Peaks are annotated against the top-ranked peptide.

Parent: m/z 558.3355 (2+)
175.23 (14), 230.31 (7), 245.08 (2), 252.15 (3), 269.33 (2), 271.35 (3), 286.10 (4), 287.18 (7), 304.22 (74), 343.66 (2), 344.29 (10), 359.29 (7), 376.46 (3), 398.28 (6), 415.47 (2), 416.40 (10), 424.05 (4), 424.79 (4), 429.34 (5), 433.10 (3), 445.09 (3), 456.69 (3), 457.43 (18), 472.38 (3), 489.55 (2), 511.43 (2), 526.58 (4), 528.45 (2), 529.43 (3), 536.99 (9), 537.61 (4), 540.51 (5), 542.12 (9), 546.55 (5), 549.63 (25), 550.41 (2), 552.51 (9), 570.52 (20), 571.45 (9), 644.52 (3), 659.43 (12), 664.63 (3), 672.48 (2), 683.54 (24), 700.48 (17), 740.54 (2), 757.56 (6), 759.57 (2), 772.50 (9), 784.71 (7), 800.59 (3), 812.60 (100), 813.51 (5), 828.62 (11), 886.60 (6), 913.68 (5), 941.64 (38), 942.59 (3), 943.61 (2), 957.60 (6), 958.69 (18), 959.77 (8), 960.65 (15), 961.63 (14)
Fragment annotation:
175.23	y1
304.22	y2
659.43	y5
772.50	y6
344.29	b1
457.43	b2
570.52	b3
683.54	b4
812.60	b5
941.64	b6
287.18	y2-17
528.45	y4-18
529.43	y4-17
552.51	b3-18
429.34	a2
913.68	a6
549.63	precursor-18^2
571.45	b3 iso1
813.51	b5 iso1
942.59	b6 iso1
Best candidate: [+229.1629]-NIILEER 90%; [+229.1629]-NLILEER 10%
I/L variants: identical fragment masses.
Mods: a TMT 6/10/11-plex tag on the N-terminus; Molecular formula: C46[13C]4H87N12[15N]O15; Theoretical neutral mass: 1114.6549 Da; Explained intensity: 62%; Bond coverage: 6 of 6; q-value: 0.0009; Precursor neutral mass: 1114.656 Da

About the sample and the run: Organism of origin: Mus musculus. Recorded for this sample: strain: Diversity Outbred; material: heart; mixed in run: 10 mice of ages 6, 12 and 18 months, both sexes. Enzyme: trypsin. The instrument in this experiment was Orbitrap Fusion; ions were fragmented by CID. Expect fragment mass errors of up to 0.5 m/z.